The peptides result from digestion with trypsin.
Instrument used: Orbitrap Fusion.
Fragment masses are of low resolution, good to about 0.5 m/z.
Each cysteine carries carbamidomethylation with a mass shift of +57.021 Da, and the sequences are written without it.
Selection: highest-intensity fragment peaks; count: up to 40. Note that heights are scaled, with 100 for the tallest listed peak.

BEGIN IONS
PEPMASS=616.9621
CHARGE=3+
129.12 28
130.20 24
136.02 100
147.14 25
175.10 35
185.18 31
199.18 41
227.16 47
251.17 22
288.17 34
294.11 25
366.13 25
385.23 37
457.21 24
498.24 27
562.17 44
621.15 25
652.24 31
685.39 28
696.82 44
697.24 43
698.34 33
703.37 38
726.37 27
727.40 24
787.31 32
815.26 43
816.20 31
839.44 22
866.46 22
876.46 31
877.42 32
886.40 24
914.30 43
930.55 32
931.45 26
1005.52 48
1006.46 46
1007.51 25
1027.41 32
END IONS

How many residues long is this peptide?
Number of residues: 14.

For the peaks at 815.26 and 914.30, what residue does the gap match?
Difference 99.04, in line with valine (V) (residue mass 99.07).

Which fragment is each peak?
129.12 y1-H2O+; 136.02 imm Y; 147.14 y1+; 294.11 y2+; 457.21 y3+; 652.24 b5+; 685.39 y5+; 696.82 b11++; 815.26 b6+; 914.30 b7+; 1027.41 b8+

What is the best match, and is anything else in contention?
- DRYGCYVLHLDYFK: 99%

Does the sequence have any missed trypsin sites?
The enzyme failed to cut after R2, giving a count of 1.

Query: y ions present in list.
y1, y2, y3 and y5.

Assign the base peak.
For m/z 136.02, the assignment is imm Y: the immonium ion of tyrosine.